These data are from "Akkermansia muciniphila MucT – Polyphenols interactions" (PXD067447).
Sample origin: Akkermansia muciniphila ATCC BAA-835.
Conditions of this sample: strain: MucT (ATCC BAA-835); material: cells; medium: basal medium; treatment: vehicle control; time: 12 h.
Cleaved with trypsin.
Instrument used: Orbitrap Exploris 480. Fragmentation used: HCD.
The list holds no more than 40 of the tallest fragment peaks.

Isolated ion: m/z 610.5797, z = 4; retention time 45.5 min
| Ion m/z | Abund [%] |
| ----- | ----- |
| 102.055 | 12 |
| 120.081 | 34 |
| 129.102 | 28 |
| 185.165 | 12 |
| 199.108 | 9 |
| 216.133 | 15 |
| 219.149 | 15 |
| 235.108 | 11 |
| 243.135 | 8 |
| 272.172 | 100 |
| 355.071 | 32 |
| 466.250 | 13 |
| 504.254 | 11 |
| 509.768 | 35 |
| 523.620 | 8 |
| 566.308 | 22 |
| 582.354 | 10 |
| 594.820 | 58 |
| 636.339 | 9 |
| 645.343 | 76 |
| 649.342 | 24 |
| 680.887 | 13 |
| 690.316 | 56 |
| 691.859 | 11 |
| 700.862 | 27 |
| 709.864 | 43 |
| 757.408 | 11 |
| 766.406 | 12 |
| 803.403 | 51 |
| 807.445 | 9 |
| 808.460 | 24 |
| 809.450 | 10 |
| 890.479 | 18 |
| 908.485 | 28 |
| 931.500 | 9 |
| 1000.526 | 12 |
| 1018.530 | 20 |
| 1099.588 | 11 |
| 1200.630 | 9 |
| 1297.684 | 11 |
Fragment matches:
y5 504.254
y7 +GE 690.316
y8 +L 803.403
y9 +K 931.500
y9++ 466.250
y10 +S 1018.530
y10++ 509.768
y11++ +L 566.308
y12++ +G 594.820
y13++ +T 645.343
y14++ +E 709.864
y15++ +L 766.406
b7 807.445
b8 +T 908.485
y10-H2O 1000.526
y13-H2O++ 636.339
y14-H2O++ 700.862
y15-H2O++ 757.408
b8-H2O 890.479
a2 219.149
int SK 216.133
int LE 243.135
E immonium 102.055
F immonium 120.081
Peptide call: VFDKVFATLETGLSKLGENSGAR (0.99)
Chemical formula: C108H175N29O35
Precursor mass error: +3.7 ppm
Matched intensity: 65%
Cleavages seen: 11 of 22
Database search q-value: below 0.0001
Protein match: site-specific DNA-methyltransferase (adenine-specific) (Amuc_1915, B2UNL2)
Position in protein: 118-140
Organism: Akkermansia muciniphila
Neutral mass: 2438.290 Da
Order not fixed by the main ion series: V1-A7, G17-E18, N19-R23